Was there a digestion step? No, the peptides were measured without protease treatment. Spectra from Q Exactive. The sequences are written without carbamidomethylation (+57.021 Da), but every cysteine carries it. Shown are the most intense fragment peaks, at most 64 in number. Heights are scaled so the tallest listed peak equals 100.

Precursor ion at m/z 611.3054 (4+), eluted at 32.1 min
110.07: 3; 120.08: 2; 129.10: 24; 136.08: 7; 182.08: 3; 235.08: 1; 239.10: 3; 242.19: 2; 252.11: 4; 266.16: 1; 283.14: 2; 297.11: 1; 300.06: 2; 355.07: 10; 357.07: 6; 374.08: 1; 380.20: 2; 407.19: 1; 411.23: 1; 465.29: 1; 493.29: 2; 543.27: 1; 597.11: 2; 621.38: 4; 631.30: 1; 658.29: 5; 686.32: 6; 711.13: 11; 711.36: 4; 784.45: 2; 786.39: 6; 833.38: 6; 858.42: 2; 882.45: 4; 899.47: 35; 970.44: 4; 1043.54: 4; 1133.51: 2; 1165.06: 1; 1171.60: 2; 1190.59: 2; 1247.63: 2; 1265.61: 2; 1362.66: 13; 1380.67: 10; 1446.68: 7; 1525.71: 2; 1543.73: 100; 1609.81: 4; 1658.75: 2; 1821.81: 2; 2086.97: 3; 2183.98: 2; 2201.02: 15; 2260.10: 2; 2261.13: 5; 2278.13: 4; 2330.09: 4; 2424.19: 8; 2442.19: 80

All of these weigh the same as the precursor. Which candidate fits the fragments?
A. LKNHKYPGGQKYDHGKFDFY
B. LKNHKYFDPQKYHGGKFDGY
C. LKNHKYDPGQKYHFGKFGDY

The answer is C.

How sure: 0.99
Annotated peaks: 1543.73: y13, 2442.19: precursor, 899.47: b7, 2201.02: y18, 1446.68: y12, 136.08: Imm-Y, 686.32: y6, 833.38: y7, 2261.13: b19, 882.45: b7-NH3, 970.44: y8, 621.38: b5, 711.36: internal PGQKYH, 1609.81: b13, 252.11: internal NH, 110.07: Imm-H, 182.08: y1, 2086.97: y17, 380.20: internal KNH, 1658.75: y14, 1525.71: y13-H2O, 120.08: Imm-F, 2183.98: y18-NH3, 784.45: b6, 1133.51: y9, 242.19: b2, 493.29: b4, 283.14: internal PGQ, 1821.81: y15, 407.19: internal KYD, 1165.06: y19++, 411.23: internal PGQK, 543.27: internal NHKY, 465.29: a4, 631.30: y10++, 297.11: y2, 266.16: internal HK